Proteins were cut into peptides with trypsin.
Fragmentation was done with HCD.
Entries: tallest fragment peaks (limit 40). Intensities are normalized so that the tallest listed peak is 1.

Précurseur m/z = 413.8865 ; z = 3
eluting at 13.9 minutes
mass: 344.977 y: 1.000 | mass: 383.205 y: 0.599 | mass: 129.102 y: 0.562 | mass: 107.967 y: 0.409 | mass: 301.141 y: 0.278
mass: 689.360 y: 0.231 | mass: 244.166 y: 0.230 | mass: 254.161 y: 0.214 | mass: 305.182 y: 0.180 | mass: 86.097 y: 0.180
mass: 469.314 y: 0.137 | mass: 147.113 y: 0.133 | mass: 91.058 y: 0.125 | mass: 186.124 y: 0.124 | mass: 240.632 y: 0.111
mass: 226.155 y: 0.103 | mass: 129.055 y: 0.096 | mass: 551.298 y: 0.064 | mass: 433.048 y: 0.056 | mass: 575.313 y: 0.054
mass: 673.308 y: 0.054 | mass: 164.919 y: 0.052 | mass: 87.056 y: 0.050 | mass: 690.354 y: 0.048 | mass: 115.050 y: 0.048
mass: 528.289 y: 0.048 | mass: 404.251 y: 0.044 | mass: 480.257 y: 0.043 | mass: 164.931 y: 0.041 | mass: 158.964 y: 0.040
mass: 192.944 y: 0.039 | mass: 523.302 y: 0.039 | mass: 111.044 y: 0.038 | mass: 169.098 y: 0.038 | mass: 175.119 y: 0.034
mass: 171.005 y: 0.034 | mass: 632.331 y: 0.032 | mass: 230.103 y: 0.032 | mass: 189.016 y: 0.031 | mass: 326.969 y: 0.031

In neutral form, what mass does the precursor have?
1238.638 Da, calculated as (m/z − 1.00728) × 3.

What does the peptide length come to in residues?
The peptide has 13 residues.

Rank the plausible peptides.
RPEPAGGGNVSAK, probability 99%

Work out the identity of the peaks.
[(383.205, "b3"), (129.102, "y1-H2O"), (689.360, "y8"), (254.161, "b2"), (305.182, "y3"), (147.113, "y1"), (240.632, "b4²⁺"), (551.298, "b5"), (575.313, "y6"), (87.056, "N immonium"), (404.251, "y4"), (480.257, "b4"), (523.302, "a5"), (632.331, "y7")]

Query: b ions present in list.
b2, b3, b4 and b5.

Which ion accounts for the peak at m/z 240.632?
mz=240.632; ion=b4²⁺; description=the first 4 residues (RPEP), charge 2+